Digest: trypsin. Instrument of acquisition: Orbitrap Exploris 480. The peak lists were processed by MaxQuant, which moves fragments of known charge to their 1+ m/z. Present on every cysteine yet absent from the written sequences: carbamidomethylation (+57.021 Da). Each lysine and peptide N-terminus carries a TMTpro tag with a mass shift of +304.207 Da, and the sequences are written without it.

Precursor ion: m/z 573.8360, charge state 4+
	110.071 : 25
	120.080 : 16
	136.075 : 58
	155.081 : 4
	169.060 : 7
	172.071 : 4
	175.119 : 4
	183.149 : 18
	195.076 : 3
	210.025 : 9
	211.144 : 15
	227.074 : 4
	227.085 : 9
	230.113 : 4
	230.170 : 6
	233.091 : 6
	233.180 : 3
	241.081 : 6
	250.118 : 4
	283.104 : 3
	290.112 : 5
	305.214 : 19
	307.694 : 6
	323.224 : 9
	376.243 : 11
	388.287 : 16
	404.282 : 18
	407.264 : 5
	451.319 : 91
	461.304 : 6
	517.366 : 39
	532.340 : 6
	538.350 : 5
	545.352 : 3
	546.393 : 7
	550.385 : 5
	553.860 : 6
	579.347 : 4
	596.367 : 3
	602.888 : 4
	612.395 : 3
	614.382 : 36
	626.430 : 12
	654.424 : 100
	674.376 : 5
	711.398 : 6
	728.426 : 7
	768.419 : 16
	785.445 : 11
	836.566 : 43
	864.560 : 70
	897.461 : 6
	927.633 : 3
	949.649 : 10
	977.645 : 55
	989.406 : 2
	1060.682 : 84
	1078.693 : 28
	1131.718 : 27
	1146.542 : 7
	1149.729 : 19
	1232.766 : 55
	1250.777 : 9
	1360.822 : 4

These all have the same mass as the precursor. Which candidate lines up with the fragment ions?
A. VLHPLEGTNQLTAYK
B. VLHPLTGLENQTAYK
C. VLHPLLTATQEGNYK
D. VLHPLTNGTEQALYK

C, which is VLHPLLTATQEGNYK. Series b and y, matched ions: 8 for A, 8 for B, 14 for C and 8 for D.

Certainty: high
Matched peaks:
110.071 Imm-H
136.075 Imm-Y
172.071 int GN
183.149 int PL-28
211.144 int PL
230.113 int TQ
305.214 whole tag
307.694 y2^2
376.243 b4^2
404.282 b1
451.319 y1
517.366 b2
596.367 y2-18
614.382 y2
626.430 a3
654.424 b3
711.398 y3-17
728.426 y3
768.419 y4-17
785.445 y4
836.566 a5
864.560 b5
897.461 y5-17
949.649 a6
977.645 b6
1060.682 b7-18
1078.693 b7
1131.718 b8-18
1149.729 b8
1232.766 b9-18
1250.777 b9
1360.822 b10-18